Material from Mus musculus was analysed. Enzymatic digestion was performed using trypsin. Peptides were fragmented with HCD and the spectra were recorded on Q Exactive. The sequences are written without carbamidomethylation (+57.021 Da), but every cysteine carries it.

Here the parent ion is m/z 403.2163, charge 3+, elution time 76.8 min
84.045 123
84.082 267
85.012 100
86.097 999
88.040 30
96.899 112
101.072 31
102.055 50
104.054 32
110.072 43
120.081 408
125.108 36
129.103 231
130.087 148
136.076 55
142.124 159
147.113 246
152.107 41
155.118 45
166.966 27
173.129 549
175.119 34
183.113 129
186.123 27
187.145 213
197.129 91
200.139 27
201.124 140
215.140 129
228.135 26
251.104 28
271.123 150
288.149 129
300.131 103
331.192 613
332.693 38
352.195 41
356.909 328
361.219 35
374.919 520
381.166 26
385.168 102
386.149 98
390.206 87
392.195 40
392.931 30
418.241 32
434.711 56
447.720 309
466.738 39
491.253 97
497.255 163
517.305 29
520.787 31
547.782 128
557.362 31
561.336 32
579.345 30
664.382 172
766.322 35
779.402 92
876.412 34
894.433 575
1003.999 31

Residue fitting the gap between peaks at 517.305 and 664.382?
They sit 147.077 apart, and that matches phenylalanine (F) (residue mass 147.068).

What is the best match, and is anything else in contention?
#1 LTVN(+0.98)DFVRDK | 99%

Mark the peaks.
86.097 → immonium L/I
894.433 → y7
173.129 → internal TV-CO
120.081 → immonium F
447.720 → y7++
84.082 → immonium K-NH3
147.113 → y1
129.103 → y1-H2O
187.145 → a2
664.382 → y5
497.255 → y8++
130.087 → y1-NH3
201.124 → internal TV
215.140 → b2
183.113 → internal TV-H2O
547.782 → y9++
779.402 → y6
197.129 → b2-H2O
390.206 → y6++
332.693 → y5++
418.241 → y3
88.040 → immonium D
517.305 → y4

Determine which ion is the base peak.
The ion immonium L/I gives the peak at m/z 86.097; it corresponds to the immonium ion of leucine or isoleucine.

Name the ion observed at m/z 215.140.
The m/z 215.140 peak is b2, meaning the first 2 residues (LT), charge 1+.

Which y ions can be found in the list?
y1, y3, y4, y5, y6, y7, y8 and y9.